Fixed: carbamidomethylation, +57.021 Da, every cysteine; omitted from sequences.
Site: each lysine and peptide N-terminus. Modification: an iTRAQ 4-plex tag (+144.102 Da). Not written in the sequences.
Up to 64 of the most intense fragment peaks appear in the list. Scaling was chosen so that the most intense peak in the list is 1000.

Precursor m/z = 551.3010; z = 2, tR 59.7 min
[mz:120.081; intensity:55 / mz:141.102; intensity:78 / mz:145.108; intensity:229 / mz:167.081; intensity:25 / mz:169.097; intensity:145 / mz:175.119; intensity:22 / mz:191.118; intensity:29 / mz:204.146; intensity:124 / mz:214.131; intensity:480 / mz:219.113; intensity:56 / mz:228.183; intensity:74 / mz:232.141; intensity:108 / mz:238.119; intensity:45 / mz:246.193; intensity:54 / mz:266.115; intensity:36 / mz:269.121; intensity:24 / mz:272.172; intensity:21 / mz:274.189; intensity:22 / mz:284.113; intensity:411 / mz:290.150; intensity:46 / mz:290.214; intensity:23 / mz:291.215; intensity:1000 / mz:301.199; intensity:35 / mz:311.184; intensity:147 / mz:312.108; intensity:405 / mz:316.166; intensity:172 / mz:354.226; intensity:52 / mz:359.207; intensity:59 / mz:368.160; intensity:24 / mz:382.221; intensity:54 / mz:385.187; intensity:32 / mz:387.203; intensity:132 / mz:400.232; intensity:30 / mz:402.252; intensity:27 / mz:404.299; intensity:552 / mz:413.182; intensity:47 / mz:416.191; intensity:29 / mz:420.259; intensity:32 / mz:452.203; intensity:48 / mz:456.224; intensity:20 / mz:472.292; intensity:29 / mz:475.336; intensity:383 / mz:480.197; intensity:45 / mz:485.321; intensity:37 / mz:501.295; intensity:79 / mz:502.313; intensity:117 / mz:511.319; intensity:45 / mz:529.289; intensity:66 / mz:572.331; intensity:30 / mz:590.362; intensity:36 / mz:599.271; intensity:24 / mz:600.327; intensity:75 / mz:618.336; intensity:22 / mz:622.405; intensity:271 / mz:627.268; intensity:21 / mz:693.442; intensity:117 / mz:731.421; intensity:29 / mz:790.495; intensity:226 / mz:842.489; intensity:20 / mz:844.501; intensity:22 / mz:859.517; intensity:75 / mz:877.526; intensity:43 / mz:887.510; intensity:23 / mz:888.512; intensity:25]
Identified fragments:
  120.081 imm F
  141.102 internal-PA-CO
  145.108 whole tag
  169.097 internal-PA
  191.118 internal-AF-CO
  219.113 internal-AF
  274.189 y1-NH3+
  284.113 a1+
  290.150 internal-AFA
  291.215 y1+
  311.184 b2-H3PO4+
  312.108 b1+
  316.166 internal-PAF
  382.221 b3-H3PO4+
  387.203 internal-PAFA
  404.299 y2+
  452.203 a3+
  475.336 y3+
  480.197 b3+
  502.313 p-H3PO4++
  529.289 b4-H3PO4+
  599.271 a4+
  600.327 b5-H3PO4+
  622.405 y4+
  627.268 b4+
  693.442 y5+
  790.495 y6+
Peptide: S[+79.9663]PAFALK
Confidence: confident, 99%
Lower-ranked matches: nothing close
Modified residues: phosphorylation on S1
Monoisotopic mass: 1100.5875 Da
Explained intensity: 72%
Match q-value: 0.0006
Species: Homo sapiens
Measured neutral mass: 1100.587 Da
Order taken from the database: none

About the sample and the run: The biological source of the sample is Homo sapiens. Sample conditions: strain: HCT116; material: cells; extract: IMAC phosphopeptide enrichment; itraq mix: metastatic clone (116, 117) and non-metastatic parent clone (114, 115). Digest: trypsin. Instrument of acquisition: LTQ Orbitrap Velos.